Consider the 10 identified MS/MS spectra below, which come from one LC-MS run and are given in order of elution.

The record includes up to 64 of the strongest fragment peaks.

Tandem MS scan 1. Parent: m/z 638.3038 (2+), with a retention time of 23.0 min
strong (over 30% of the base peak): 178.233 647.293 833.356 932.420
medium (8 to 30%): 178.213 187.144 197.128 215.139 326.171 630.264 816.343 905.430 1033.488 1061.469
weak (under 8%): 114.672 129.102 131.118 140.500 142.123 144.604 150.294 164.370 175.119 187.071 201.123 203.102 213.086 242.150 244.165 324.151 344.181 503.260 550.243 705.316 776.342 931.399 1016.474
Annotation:
* 175.12 = y1+ +R
* 550.24 = y4+ +SQC[+57.0215]
* 647.29 = y5+ +P
* 324.15 = y5++
* 776.34 = y6+ +E
* 833.36 = y7+ +G
* 932.42 = y8+ +V
* 1061.47 = y9+ +E
* 215.14 = b2+ +LT
* 344.18 = b3+ +E
* 630.26 = y5-NH3+
* 197.13 = b2-H2O+
* 326.17 = b3-H2O+
* 187.14 = a2+
* 187.07 = internal GE
Best hit: LTEVGEPSQC[+57.0215]R [very strong, 99%]

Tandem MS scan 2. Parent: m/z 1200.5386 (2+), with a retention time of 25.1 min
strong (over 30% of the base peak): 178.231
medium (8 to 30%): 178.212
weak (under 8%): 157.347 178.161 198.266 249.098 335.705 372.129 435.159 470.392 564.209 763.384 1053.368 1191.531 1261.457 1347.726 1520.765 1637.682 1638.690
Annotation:
* 763.38 = y6+
* 1347.73 = y11+
* 249.10 = b2+ +[-17.0265]-QH
* 435.16 = b4+ +EG
* 564.21 = b5+ +E
* 1053.37 = b10+
* 1637.68 = b15+
* 1191.53 = precursor-H2O++
* 1638.69 = b15+ iso1
Best hit: [-17.0265]-QHEGESETGDKEVEVTEEEKK [strong, 90%]

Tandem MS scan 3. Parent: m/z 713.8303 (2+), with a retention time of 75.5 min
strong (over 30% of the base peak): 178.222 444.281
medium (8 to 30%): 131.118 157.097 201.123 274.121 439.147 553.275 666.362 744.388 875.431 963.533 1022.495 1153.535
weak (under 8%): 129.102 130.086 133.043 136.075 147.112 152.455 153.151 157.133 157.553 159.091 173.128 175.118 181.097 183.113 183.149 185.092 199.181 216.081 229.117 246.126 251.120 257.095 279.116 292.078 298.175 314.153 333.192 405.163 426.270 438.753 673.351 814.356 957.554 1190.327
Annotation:
* 147.11 = y1+ +K
* 444.28 = y4+ +PTV
* 673.35 = y6+ +ND
* 744.39 = y7+ +A
* 875.43 = y8+ +M
* 1022.50 = y9+ +F
* 1153.54 = y10+ +M
* 274.12 = b2+ +IC[+57.0215]
* 405.16 = b3+ +M
* 129.10 = y1-H2O+
* 130.09 = y1-NH3+
* 426.27 = y4-H2O+
* 246.13 = a2+
* 298.18 = internal PTV
* 439.15 = internal C[+57.0215]MF
* 133.04 = Imm-C(cam)
Best hit: IC[+57.0215]MFMANDPTVK [very strong, 99%]

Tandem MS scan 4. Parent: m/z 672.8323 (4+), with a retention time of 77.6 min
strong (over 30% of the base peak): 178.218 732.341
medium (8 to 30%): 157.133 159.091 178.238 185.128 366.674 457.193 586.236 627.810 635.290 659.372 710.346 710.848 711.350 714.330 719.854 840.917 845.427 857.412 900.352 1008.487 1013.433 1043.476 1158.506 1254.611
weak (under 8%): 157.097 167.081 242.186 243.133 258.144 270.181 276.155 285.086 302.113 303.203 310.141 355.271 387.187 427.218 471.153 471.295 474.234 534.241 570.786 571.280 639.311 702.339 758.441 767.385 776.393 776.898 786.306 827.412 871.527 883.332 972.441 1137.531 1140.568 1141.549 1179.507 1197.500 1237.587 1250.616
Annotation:
* 276.16 = y2+ +EK
* 534.24 = y4+ +EE
* 635.29 = y5+ +T
* 732.34 = y6+ +P
* 366.67 = y6++
* 845.43 = y7+ +I
* 1008.49 = y8+ +Y
* 1137.53 = y9+ +E
* 1250.62 = y10+ +L
* 242.19 = b2+ +LK
* 355.27 = b3+ +L
* 1140.57 = b10+
* 570.79 = b10++
* 1254.61 = b11+ +N
* 627.81 = b11++
* 719.85 = b13++ +PS
* 776.39 = b14++ +L
* 840.92 = b15++ +E
* 258.14 = y2-H2O+
* 387.19 = y3-H2O+
* 714.33 = y6-H2O+
* 827.41 = y7-H2O+
* 1237.59 = b11-NH3+
* 710.85 = b13-H2O++
* 767.39 = b14-H2O++
* 243.13 = internal LE
* 427.22 = internal PSLE
* 457.19 = internal PTEE
* 586.24 = internal PTEEE
* 711.35 = b13-H2O++ iso1
* 776.90 = b14++ iso1
Best hit: LKLPGHDESYNPSLEYIPTEEEK [very strong, 99%]

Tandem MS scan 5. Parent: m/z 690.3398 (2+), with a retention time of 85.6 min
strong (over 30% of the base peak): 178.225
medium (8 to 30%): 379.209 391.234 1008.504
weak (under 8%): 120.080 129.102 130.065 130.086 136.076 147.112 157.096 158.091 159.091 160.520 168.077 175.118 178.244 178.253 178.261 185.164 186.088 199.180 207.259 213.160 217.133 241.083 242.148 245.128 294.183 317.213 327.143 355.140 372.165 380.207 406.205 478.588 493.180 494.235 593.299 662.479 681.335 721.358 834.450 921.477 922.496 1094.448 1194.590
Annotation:
* 175.12 = y1+ +R
* 379.21 = y3+ +GF
* 494.24 = y4+ +D
* 593.30 = y5+ +V
* 721.36 = y6+ +Q
* 834.45 = y7+ +L
* 921.48 = y8+ +S
* 1008.50 = y9+ +S
* 1194.59 = y10+ +W
* 186.09 = b2+ +QG
* 372.17 = b3+ +W
* 168.08 = b2-H2O+
* 355.14 = b3-NH3+
* 158.09 = a2+
* 681.34 = precursor-H2O++
* 120.08 = Imm-F
* 159.09 = Imm-W
Best hit: QGWSSLQVDGFR [very strong, 99%]

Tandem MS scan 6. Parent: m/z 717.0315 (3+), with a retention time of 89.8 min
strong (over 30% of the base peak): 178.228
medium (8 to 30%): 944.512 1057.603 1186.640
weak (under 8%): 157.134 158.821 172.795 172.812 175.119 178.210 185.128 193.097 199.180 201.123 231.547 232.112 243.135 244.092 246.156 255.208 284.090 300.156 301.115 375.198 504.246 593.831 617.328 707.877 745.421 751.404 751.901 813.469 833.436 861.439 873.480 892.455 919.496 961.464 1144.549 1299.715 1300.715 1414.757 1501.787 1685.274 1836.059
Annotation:
* 175.12 = y1+ +R
* 246.16 = y2+ +A
* 375.20 = y3+ +E
* 504.25 = y4+ +E
* 617.33 = y5+ +L
* 745.42 = y6+ +K
* 873.48 = y7+ +Q
* 944.51 = y8+ +A
* 1057.60 = y9+ +I
* 1186.64 = y10+ +E
* 593.83 = y10++
* 1299.72 = y11+ +I
* 1414.76 = y12+ +D
* 707.88 = y12++
* 1501.79 = y13+ +S
* 751.40 = y13++
* 861.44 = y15++ +GY
* 185.13 = b2+ +LA
* 300.16 = b3+ +D
* 157.13 = a2+
* 243.14 = internal IE
* 244.09 = internal DQ
* 301.12 = internal DQG
* 751.90 = y13++ iso1
* 1300.72 = y11+ iso1
Best hit: LADQGYSDIEIAQKLEEAR [very strong, 99%]

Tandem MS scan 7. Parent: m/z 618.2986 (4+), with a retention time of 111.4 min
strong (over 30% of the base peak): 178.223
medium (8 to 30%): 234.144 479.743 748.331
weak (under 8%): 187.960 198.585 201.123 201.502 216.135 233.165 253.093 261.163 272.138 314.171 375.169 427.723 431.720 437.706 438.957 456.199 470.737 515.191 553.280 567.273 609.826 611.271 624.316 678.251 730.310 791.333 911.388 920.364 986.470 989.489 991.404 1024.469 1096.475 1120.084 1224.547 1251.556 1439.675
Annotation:
* 234.14 = y2+ +SK
* 611.27 = y5+ +DFD
* 748.33 = y6+ +H
* 911.39 = y7+ +Y
* 456.20 = y7++
* 1024.47 = y8+ +L
* 1224.55 = y10+ +AE
* 272.14 = b2+ +DR
* 986.47 = b8+
* 567.27 = b9++ +F
* 216.14 = y2-H2O+
* 730.31 = y6-H2O+
* 314.17 = internal LAE
* 515.19 = internal HDFD
Best hit: DRKPEC[+57.0215]SLFLAELYHDFDSK [strong, 90%]

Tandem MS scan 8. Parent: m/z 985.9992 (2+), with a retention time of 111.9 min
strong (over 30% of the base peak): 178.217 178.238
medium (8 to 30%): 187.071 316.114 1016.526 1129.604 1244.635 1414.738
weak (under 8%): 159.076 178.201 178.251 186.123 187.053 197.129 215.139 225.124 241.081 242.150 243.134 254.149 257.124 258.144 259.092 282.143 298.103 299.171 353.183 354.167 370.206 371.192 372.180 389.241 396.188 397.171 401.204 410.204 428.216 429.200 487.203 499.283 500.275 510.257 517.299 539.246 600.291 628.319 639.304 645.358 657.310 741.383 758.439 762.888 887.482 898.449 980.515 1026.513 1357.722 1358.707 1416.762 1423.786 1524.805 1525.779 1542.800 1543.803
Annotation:
* 389.24 = y3+ +LEK
* 517.30 = y4+ +Q
* 645.36 = y5+ +Q
* 758.44 = y6+ +L
* 887.48 = y7+ +E
* 1016.53 = y8+ +E
* 1129.60 = y9+ +I
* 1244.64 = y10+ +D
* 1357.72 = y11+ +L
* 1414.74 = y12+ +G
* 1542.80 = y13+ +Q
* 187.07 = b2+ +GE
* 316.11 = b3+ +E
* 429.20 = b4+ +L
* 258.14 = y2-H2O+
* 499.28 = y4-H2O+
* 500.28 = y4-NH3+
* 1524.81 = y13-H2O+
* 1525.78 = y13-NH3+
* 298.10 = b3-H2O+
* 539.25 = b5-H2O+
* 159.08 = a2+
* 401.20 = a4+
* 215.14 = internal EL-CO
* 225.12 = internal EL-H2O
* 241.08 = internal EE-H2O
* 242.15 = internal LQ
* 243.13 = internal EL
* 257.12 = internal QQ
* 259.09 = internal EE
* 299.17 = internal LQG
* 353.18 = internal ELQ-H2O
* 370.21 = internal LQQ
* 371.19 = internal ELQ
* 428.22 = internal ELQG
* 487.20 = internal DIEE
* 1543.80 = y13+ iso1
Best hit: GEELQGLDIEELQQLEK [very strong, 99%]

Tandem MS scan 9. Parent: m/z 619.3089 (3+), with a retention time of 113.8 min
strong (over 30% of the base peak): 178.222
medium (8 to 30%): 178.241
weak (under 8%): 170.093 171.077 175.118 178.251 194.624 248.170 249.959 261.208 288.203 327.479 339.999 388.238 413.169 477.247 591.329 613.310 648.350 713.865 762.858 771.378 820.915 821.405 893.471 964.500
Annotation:
* 175.12 = y1+ +R
* 388.24 = y3+ +GR
* 194.62 = y3++
* 591.33 = y10++
* 648.35 = y11++ +N
* 713.87 = y12++ +M
* 771.38 = y13++ +D
* 820.92 = y14++ +V
* 893.47 = y7-NH3+
* 964.50 = y8-NH3+
* 762.86 = y13-NH3++
* 413.17 = b4-NH3+
* 613.31 = precursor-H2O+++
Best hit: QSVDMNSIAFLFDGRR [strong, 90%]

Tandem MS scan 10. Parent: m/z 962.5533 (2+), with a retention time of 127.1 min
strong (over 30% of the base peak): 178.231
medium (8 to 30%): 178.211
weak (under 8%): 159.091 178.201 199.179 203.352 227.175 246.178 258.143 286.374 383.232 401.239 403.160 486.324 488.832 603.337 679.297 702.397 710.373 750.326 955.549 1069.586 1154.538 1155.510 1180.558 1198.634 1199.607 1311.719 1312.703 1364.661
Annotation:
* 246.18 = y2+ +VK
* 603.34 = y5+ +LED
* 702.40 = y6+ +V
* 955.55 = y9+ +PGV
* 1069.59 = y10+ +N
* 1198.63 = y11+ +E
* 1311.72 = y12+ +L
* 227.18 = b2+ +II
* 401.24 = b4+ +SS
* 383.23 = b4-H2O+
* 199.18 = a2+
Best hit: IISSLVLENPGVVLEDVK [strong, 90%]

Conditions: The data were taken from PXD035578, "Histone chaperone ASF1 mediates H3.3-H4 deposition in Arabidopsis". Source species: Arabidopsis thaliana. Recorded for this sample: strain: Col-0; method: IP-MS, 140 min gradient, Orbitrap. The protease here was trypsin. Tandem mass spectra were obtained by HCD.